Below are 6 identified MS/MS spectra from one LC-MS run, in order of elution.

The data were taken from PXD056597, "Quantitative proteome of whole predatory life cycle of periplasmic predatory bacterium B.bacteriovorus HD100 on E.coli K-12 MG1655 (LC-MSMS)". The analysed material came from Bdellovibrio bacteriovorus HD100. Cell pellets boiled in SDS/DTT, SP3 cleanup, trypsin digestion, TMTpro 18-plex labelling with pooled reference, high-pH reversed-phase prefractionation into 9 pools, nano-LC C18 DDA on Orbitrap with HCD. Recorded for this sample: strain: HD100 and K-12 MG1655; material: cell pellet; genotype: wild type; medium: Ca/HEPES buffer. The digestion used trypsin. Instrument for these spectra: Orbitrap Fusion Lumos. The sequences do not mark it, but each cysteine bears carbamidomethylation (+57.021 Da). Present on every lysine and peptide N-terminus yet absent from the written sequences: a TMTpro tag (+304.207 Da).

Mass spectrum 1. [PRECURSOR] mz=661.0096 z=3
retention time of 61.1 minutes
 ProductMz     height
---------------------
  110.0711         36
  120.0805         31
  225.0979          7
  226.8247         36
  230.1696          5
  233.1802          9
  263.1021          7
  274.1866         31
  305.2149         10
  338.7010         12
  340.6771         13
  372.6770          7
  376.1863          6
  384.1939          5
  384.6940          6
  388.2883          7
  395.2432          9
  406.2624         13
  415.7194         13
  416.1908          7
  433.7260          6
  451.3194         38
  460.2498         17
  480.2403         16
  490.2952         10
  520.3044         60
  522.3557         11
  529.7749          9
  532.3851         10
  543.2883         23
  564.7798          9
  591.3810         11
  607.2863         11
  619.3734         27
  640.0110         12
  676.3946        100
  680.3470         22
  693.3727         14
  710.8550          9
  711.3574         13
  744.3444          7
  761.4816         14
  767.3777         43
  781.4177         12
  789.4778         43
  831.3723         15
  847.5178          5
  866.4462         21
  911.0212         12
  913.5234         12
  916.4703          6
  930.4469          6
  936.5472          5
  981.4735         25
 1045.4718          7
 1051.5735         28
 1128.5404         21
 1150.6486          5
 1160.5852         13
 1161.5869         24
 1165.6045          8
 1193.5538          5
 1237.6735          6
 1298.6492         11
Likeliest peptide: TNVGLFDVSHM(+15.99)GEVR
Estimated confidence: almost certain
Formula: C79[13C]7H138N22[15N]2O27S | Intensity explained: 67% | Backbone bonds with an ion: 12 of 14 | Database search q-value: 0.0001 | Protein match: Aminomethyltransferase (gcvT, Q6MQ03) | Taxon: Bdellovibrio bacteriovorus
Fragment assignments: y2 274.1866, y4 460.2498, y5 607.2863, y6 744.3444, y6^2 372.6770, y7 831.3723, y7^2 416.1908, y8 930.4469, y9 1045.4718, b1 406.2624, b2 520.3044, b3 619.3734, b4 676.3946, b5 789.4778, b6 936.5472, b7 1051.5735, b8 1150.6486, b9 1237.6735, y5-CH4SO 543.2883, y6-CH4SO 680.3470, y6-CH4SO^2 340.6771, y7-CH4SO 767.3777, y7-CH4SO^2 384.1939, y8-CH4SO 866.4462, y9-CH4SO 981.4735, y10-CH4SO 1128.5404, y12-CH4SO 1298.6492, a3 591.3810, a5 761.4816, internal SH 225.0979, internal FD 263.1021, internal LFD 376.1863, imm. H 110.0711, imm. F 120.0805, intact tag 305.2149

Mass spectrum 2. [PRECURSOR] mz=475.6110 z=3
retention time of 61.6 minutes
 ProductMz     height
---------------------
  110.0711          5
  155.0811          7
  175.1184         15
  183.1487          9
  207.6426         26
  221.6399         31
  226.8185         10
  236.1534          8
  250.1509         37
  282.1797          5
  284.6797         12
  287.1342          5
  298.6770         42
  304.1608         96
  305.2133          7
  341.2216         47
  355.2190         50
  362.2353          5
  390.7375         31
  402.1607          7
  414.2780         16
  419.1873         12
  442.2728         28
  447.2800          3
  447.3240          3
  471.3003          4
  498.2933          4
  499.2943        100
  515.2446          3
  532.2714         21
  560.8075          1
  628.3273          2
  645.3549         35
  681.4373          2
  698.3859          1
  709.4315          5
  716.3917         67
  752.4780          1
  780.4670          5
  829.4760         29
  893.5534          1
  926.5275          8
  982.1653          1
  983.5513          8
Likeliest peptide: HGPLALIDER
Estimated confidence: almost certain
Formula: C57[13C]7H106N16[15N]2O18 | Intensity explained: 85% | Backbone bonds with an ion: 9 of 9 | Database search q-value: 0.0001 | Protein match: Glutamine--fructose-6-phosphate aminotransferase [isomerizing] (glmS, Q6MHW0) | Taxon: Bdellovibrio bacteriovorus
Fragment assignments: y1 175.1184, y2 304.1608, y3 419.1873, y4 532.2714, y5 645.3549, y6 716.3917, y7 829.4760, y8 926.5275, y9 983.5513, b1 442.2728, b1^2 221.6399, b2 499.2943, b2^2 250.1509, b3^2 298.6770, b4 709.4315, b4^2 355.2190, b5 780.4670, b5^2 390.7375, b6 893.5534, b6^2 447.2800, y2-NH3 287.1342, y3-NH3 402.1607, y4-NH3 515.2446, y5-NH3 628.3273, y6-H2O 698.3859, a1 414.2780, a2 471.3003, a4 681.4373, a5 752.4780, internal GP 155.0811, internal PLA 282.1797, imm. H 110.0711, intact tag 305.2133

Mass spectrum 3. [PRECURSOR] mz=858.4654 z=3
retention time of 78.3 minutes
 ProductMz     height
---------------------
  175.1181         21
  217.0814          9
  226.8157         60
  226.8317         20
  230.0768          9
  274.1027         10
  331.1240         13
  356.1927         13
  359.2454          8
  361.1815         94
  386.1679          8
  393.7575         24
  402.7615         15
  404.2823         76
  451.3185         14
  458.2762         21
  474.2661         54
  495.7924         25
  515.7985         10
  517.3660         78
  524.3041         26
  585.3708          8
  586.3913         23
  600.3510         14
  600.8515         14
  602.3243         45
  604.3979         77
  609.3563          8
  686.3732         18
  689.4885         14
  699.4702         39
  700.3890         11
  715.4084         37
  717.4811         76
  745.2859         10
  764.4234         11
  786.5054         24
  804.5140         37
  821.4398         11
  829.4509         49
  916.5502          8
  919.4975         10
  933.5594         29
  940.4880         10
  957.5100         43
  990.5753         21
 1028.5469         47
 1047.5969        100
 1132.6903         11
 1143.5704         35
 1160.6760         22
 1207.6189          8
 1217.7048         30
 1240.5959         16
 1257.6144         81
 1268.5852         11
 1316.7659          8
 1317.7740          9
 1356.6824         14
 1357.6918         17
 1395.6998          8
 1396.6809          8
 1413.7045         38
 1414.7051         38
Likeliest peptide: VISISEGGLGVNDAQNLQIGER
Estimated confidence: almost certain
Formula: C103[13C]7H186N30[15N]2O38 | Intensity explained: 79% | Backbone bonds with an ion: 20 of 21 | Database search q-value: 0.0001 | Protein match: PilZ domain-containing protein (Bd1996, Q6MLL2) | Taxon: Bdellovibrio bacteriovorus
Fragment assignments: y1 175.1181, y3 361.1815, y4 474.2661, y5 602.3243, y6 715.4084, y7 829.4509, y8 957.5100, y9 1028.5469, y10 1143.5704, y11 1257.6144, y12 1356.6824, y13 1413.7045, b1 404.2823, b2 517.3660, b3 604.3979, b4 717.4811, b5 804.5140, b6 933.5594, b7 990.5753, b8 1047.5969, b9 1160.6760, b10 1217.7048, b11 1316.7659, y8-NH3 940.4880, y11-NH3 1240.5959, y13-H2O 1395.6998, y13-NH3 1396.6809, b3-H2O 586.3913, b4-H2O 699.4702, b5-H2O 786.5054, a4 689.4885, a9 1132.6903, internal SE 217.0814, internal ND 230.0768, internal SEG 274.1027, internal SEGG 331.1240, internal QNL 356.1927, internal GVND 386.1679, b11 13C 1317.7740, y12 13C 1357.6918, y13 13C 1414.7051

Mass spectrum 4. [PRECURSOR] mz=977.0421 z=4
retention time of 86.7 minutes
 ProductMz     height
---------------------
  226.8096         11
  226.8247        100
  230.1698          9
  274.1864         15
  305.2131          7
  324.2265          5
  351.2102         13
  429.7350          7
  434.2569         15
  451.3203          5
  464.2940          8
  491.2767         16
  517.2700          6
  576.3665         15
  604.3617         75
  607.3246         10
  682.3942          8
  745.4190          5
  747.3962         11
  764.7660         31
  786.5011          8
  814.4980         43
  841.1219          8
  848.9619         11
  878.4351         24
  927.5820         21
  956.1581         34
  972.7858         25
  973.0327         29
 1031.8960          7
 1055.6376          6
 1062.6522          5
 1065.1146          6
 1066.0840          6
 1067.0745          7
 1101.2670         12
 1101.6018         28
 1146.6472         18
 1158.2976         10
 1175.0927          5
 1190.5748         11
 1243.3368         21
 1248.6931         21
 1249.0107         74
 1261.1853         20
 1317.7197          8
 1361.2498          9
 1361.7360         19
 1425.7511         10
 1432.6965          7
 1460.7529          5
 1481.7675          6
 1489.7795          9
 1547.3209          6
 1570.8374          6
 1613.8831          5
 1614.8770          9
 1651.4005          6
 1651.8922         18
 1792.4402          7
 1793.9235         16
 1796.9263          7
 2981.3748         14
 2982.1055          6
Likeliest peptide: EGLPLLQESLNDYKGFETAEIKNEVR
Estimated confidence: almost certain
Formula: C156[13C]21H285N37[15N]6O54 | Intensity explained: 51% | Backbone bonds with an ion: 16 of 25 | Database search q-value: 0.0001 | Protein match: Outer membrane protein beta-barrel domain-containing protein (Bd0100, Q6MRI0) | Taxon: Bdellovibrio bacteriovorus
Fragment assignments: y2 274.1864, y4 517.2700, y6 1062.6522, y9^2 682.3942, y12^2 848.9619, y13^2 1065.1146, y14^2 1146.6472, y14^3 764.7660, y16^2 1261.1853, y16^3 841.1219, y17^2 1317.7197, y18^2 1361.2498, y19^2 1425.7511, y20^2 1489.7795, y23^2 1651.4005, y23^3 1101.2670, b1 434.2569, b2 491.2767, b3 604.3617, b5 814.4980, b6 927.5820, b7 1055.6376, b12 1613.8831, a3 576.3665, a5 786.5011, parent-NH3^4 972.7858, internal LPL 324.2265, intact tag 305.2131, parent-NH3^4 13C 973.0327, y23^3 13C 1101.6018, b12 13C 1614.8770, y23^2 13C 1651.8922

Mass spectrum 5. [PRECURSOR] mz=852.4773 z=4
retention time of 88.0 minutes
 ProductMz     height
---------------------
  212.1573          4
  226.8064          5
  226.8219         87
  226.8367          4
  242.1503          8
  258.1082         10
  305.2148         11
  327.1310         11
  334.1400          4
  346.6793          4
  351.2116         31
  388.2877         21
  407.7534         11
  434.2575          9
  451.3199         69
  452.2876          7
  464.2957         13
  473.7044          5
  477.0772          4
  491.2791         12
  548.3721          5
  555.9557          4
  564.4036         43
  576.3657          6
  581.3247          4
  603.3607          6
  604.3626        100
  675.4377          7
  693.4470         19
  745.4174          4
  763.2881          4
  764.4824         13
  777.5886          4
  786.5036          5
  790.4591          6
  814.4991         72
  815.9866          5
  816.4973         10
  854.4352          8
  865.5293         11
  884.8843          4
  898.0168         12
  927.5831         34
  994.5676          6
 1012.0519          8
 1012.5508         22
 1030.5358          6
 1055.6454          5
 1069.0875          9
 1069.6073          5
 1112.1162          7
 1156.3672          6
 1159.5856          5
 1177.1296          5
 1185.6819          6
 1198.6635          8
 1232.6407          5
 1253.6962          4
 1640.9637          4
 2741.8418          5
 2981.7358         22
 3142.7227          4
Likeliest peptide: EGLPLLQESLNDYKGFETAEIK
Estimated confidence: almost certain
Formula: C136[13C]21H251N29[15N]6O47 | Intensity explained: 56% | Backbone bonds with an ion: 16 of 21 | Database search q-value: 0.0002 | Protein match: Outer membrane protein beta-barrel domain-containing protein (Bd0100, Q6MRI0) | Taxon: Bdellovibrio bacteriovorus
Fragment assignments: y1 451.3199, y2 564.4036, y3 693.4470, y4 764.4824, y5 865.5293, y6 994.5676, y8 1198.6635, y9^2 815.9866, y12^2 1012.0519, y14^2 1112.1162, b1 434.2575, b2 491.2791, b3 604.3626, b5 814.4991, b6 927.5831, b7 1055.6454, y3-H2O 675.4377, b9-H2O 1253.6962, a3 576.3657, a5 786.5036, internal LQ 242.1503, internal QE 258.1082, internal GFE 334.1400, internal PLLQ 452.2876, intact tag 305.2148

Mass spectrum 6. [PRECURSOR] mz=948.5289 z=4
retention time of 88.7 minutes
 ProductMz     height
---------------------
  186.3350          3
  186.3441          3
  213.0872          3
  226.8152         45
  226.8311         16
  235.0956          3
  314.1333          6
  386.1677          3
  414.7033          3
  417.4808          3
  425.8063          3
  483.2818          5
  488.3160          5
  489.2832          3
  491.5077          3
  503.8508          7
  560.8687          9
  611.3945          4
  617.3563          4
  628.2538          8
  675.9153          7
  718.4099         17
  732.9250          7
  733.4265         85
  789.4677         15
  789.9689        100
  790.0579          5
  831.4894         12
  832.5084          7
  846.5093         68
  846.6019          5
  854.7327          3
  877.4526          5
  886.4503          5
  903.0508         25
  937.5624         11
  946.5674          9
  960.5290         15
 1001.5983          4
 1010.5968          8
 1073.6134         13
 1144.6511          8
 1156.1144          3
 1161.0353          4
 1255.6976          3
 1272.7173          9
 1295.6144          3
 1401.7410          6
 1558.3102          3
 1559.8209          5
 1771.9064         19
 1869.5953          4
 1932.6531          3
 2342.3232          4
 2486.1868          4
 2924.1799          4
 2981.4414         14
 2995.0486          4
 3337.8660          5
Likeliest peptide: KLGVNTEDLLISQPDTGEQALEITETLVR
Estimated confidence: almost certain
Formula: C153[13C]14H282N38[15N]4O56 | Intensity explained: 72% | Backbone bonds with an ion: 21 of 28 | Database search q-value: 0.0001 | Protein match: Protein RecA (recA, P62212) | Taxon: Bdellovibrio bacteriovorus
Fragment assignments: y4 488.3160, y5 617.3563, y6 718.4099, y7 831.4894, y8 960.5290, y9 1073.6134, y10 1144.6511, y11 1272.7173, y12 1401.7410, y14 1559.8209, y16 1771.9064, y16^2 886.4503, b2^2 425.8063, b4^2 503.8508, b5^2 560.8687, b6^2 611.3945, b7^2 675.9153, b8^2 733.4265, b9^2 789.9689, b10^2 846.5093, b11^2 903.0508, b12^2 946.5674, b13^2 1010.5968, y11-NH3 1255.6976, y16-H2O^2 877.4526, b12-H2O^2 937.5624, b13-H2O^2 1001.5983, internal PD 213.0872, internal PDT 314.1333, internal GEQA 386.1677, internal PDTGEQ 628.2538